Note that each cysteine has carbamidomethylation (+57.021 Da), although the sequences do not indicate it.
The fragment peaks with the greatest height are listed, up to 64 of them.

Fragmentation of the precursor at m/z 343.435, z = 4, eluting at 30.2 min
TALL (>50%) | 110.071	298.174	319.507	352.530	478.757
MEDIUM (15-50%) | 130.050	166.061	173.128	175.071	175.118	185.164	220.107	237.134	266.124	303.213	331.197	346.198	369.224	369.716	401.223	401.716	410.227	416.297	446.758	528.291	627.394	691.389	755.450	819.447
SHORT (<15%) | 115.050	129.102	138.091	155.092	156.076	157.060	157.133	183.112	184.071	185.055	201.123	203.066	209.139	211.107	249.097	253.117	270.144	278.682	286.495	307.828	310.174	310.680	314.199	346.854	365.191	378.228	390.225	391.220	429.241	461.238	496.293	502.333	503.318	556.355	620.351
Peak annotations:
ion	m/z
y1 +R	175.118
y2 +K	303.213
y3 +L	416.297
y5 +GM[+15.9949]	620.351
y5^2	310.680
y6 +A	691.389
y6^2	346.198
y7 +Q	819.447
y7^2	410.227
y8^2 +H	478.757
y8^3	319.507
y9^2 +V	528.291
y9^3	352.530
y10^3 +I	390.225
b2 +DS	203.066
y5-CH4SO	556.355
y5-CH4SO^2	278.682
y6-CH4SO	627.394
y6-CH4SO^2	314.199
y7-CH4SO	755.450
y7-CH4SO^2	378.228
y7-NH3^2	401.716
y8-CH4SO^2	446.758
y9-CH4SO^2	496.293
b2-H2O	185.055
a2	175.071
int. SI-CO	173.128
int. SI-H2O	183.112
int. SI	201.123
int. VH-CO	209.139
int. VH	237.134
int. HQ	266.124
int. VHQ	365.191
H immonium	110.071
Sequences that fit: {"DSIVHQAGM[+15.9949]LKR": 0.99}
Molecular formula: C57H99N19O18S; Monoisotopic mass: 1369.7136 Da; Protein's organism: Homo sapiens; Precursor neutral mass: 1369.711 Da; Order taken from the database: D1-S2, G8-M9

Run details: Source organism: Homo sapiens. The digestion used trypsin. Peptide fragmentation: HCD.